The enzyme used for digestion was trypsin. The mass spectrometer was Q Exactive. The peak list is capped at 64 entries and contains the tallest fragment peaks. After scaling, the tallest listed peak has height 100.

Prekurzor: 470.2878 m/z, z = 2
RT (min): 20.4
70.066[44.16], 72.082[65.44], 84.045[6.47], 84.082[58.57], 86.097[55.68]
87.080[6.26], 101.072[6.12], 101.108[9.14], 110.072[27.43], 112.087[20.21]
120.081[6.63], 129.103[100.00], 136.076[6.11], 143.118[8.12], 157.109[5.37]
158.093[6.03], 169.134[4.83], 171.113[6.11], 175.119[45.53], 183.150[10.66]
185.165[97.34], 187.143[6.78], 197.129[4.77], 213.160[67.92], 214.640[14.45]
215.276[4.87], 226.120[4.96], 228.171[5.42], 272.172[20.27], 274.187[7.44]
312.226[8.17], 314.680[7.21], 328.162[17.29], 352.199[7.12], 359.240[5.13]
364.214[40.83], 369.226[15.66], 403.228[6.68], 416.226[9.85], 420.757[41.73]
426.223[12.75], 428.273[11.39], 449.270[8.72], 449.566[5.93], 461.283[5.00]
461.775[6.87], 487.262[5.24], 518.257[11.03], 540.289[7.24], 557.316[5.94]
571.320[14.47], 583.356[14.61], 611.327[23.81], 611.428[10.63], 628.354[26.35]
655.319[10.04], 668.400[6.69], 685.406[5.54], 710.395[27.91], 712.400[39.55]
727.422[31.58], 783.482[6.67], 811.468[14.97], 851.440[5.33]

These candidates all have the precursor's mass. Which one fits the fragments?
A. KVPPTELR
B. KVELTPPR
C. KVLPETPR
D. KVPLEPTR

Candidate B: KVELTPPR. The matched b and y ions number 4 for A, 8 for B, 6 for C and 4 for D.

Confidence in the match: 90%
Identified fragments:
72.082 imm(V)
84.082 imm(K-NH3)
86.097 imm(L/I)
175.119 y1
70.066 imm(P)
712.400 y6
272.172 y2
112.087 imm(R-NH3)
369.226 y3
811.468 y7
583.356 y5
101.108 a1
352.199 y3-NH3
461.775 prec-NH3++
668.400 b6
84.045 imm(E-H2O)
158.093 y1-NH3
228.171 b2
157.109 y1-H2O
461.283 prec-H2O++